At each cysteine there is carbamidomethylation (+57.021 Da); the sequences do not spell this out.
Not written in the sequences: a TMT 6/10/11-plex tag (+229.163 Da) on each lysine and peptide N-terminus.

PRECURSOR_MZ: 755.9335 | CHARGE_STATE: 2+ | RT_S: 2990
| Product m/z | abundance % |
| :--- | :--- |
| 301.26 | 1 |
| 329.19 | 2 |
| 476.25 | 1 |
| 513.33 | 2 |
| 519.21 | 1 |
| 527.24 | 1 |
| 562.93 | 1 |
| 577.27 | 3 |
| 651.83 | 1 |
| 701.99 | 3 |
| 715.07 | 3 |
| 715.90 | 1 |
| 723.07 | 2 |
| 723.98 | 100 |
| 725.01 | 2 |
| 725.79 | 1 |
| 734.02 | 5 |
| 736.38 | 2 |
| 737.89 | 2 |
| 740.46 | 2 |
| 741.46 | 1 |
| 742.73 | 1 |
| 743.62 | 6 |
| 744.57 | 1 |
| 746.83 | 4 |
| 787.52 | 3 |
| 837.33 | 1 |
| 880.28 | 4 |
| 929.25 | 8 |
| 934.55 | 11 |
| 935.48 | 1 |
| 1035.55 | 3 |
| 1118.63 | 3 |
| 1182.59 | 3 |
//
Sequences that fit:
#1 VM[+15.9949]TPPPQGAVIR | high, 90%
Elemental formula: C64[13C]4H116N17[15N]O18S | Calculated mass: 1509.8540 Da | Precursor error: -1.0 ppm | Bonds covered: 3 of 11 | Protein: Tumor protein 63 (TP63, Q9H3D4) | Position in protein: 215-226 | Organism: Homo sapiens | Measured neutral mass: 1509.852 Da
Marked peaks: 934.55: y9+ | 746.83: p-H2O++ | 577.27: b3+ | 1182.59: y11+ | 329.19: b1+ | 476.25: b2+ | 935.48: y9+ isotope

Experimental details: The origin of the sample is Homo sapiens. Enzyme: trypsin. Fragment spectra were generated by CID and measured on Orbitrap Fusion Lumos. Fragments were measured at unit resolution, so match them within 0.5 m/z.